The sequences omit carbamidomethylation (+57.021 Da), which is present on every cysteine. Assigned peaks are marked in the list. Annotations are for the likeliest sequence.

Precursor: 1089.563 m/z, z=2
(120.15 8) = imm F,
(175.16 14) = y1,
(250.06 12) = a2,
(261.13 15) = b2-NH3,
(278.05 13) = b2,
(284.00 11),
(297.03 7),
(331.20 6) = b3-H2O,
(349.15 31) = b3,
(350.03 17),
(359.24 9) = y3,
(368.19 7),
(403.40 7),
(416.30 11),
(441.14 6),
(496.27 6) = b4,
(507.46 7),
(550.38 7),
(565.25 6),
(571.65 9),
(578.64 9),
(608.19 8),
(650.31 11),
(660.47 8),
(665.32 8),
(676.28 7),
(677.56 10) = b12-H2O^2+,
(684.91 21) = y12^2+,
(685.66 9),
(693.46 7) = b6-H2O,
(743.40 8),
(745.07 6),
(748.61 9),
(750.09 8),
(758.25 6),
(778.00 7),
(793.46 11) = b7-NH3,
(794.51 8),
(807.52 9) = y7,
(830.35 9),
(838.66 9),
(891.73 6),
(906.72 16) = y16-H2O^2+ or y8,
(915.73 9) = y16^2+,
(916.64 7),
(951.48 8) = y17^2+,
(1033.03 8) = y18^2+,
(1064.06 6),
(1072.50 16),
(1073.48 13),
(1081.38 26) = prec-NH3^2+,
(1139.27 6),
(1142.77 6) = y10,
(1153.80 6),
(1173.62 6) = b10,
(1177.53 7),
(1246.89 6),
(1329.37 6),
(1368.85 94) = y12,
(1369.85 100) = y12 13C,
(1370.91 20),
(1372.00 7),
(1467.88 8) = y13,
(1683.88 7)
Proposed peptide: NYAFNTVPEHVVGLMFALR
Certainty: 0.99
Not ruled out: none in contention
PTMs: none
Formula: C101H152N26O26S
Bonds covered: 11 of 18
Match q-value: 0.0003

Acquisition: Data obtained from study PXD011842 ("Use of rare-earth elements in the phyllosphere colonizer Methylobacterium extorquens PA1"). Derived from Methylorubrum extorquens PA1. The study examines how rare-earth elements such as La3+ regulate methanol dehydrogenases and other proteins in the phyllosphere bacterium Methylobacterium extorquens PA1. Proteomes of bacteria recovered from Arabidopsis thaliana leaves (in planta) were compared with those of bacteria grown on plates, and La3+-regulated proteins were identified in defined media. Conditions of this sample: strain: PA1; material: bacterial cells. Enzyme used for proteolysis: trypsin. Spectra were acquired by HCD fragmentation; the instrument was Orbitrap Fusion. Fragment m/z values are accurate only to about 0.5.